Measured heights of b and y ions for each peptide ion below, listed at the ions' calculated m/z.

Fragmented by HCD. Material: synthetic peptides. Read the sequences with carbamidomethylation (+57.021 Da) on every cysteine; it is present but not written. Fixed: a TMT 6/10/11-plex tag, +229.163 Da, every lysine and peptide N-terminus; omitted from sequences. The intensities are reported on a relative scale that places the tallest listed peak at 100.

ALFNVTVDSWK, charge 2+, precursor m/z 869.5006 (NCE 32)
301.207  67 "b1"
376.276  49 "y1"
414.291  65 "b2"
561.360  38 "b3"
562.355  30 "y2"
649.387  100 "y3"
675.403  49 "b4"
764.414  32 "y4"
774.471  38 "b5"
863.482  16 "y5"
875.519  19 "b6"
964.530  40 "y6"
974.587  10 "b7"
1063.599  13 "y7"
1089.614  39 "b8"
1176.646  8 "b9"
1177.641  23 "y8"
1324.710  17 "y9"
1362.725  2 "b10"
1437.794  9 "y10"

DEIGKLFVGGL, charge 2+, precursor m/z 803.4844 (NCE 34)
132.102  1 "y1"
189.123  2 "y2"
246.145  2 "y3"
345.197  19 "b1"
474.240  22 "b2"
492.282  1 "y5"
501.305  24 "b5^2"
557.847  40 "b6^2"
587.324  11 "b3"
631.390  100 "y10^2"
644.345  4 "b4"
680.916  63 "b8^2"
709.426  30 "b9^2"
737.937  18 "b10^2"
962.624  2 "y7"
1001.603  3 "b5"
1019.645  10 "y8"
1114.687  3 "b6"
1132.729  5 "y9"
1261.756  7 "b7"

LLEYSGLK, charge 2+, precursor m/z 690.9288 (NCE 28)
343.254  100 "b1"
376.276  50 "y1"
456.338  54 "b2"
489.360  10 "y2"
546.381  33 "y3"
585.381  76 "b3"
633.413  46 "y4"
748.444  31 "b4"
796.477  54 "y5"
835.476  12 "b5"
892.498  7 "b6"
925.519  28 "y6"
1005.582  12 "b7"
1038.603  35 "y7"

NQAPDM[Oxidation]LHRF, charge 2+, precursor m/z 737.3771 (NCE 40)
322.187  14 "y2"
344.213  55 "b1"
459.246  16 "y3"
472.272  84 "b2"
543.309  93 "b3"
572.330  14 "y4"
719.366  11 "y5"
755.389  100 "b5"
902.424  9 "b6"

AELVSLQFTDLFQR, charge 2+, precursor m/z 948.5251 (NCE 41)
175.119  37 "y1"
301.207  35 "b1"
303.178  9 "y2"
430.250  100 "b2"
450.246  10 "y3"
543.334  70 "b3"
563.330  94 "y4"
642.402  50 "b4"
678.357  6 "y5"
729.434  41 "b5"
779.405  4 "y6"
842.518  15 "b6"
926.473  9 "y7"
970.577  20 "b7"
1054.532  6 "y8"
1117.646  3 "b8"
1167.616  6 "y9"
1254.648  19 "y10"
1333.720  8 "b10"
1353.716  9 "y11"
1466.800  7 "y12"
1595.843  5 "y13"
1721.931  3 "b13"

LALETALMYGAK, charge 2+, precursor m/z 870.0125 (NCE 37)
343.254  86 "b1"
376.276  68 "y1"
414.291  100 "b2"
447.313  27 "y2"
504.334  79 "y3"
527.375  57 "b3"
656.418  79 "b4"
667.398  78 "y4"
757.466  53 "b5"
798.438  62 "y5"
828.503  77 "b6"
911.522  40 "y6"
941.587  83 "b7"
982.559  30 "y7"
1072.627  43 "b8"
1083.607  38 "y8"
1212.650  30 "y9"
1235.691  15 "b9"
1292.712  11 "b10"
1325.734  20 "y10"
1363.749  8 "b11"
1396.771  28 "y11"

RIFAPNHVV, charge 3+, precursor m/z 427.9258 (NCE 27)
217.155  8 "y2"
359.234  2 "b4^2"
407.760  1 "b5^2"
464.782  93 "b6^2"
533.311  100 "b7^2"
582.846  1 "b8^2"
928.557  7 "b6"

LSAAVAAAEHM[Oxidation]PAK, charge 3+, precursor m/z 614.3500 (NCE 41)
272.686  4 "y3^2"
343.254  17 "b1"
376.276  47 "y1"
414.734  2 "y5^2"
430.286  6 "b2"
447.313  12 "y2"
501.323  10 "b3"
544.366  100 "y3"
572.361  32 "b4"
575.825  12 "b10^2"
671.429  33 "b5"
691.401  4 "y4"
742.466  27 "b6"
813.503  21 "b7"
884.540  15 "b8"
1013.583  21 "b9"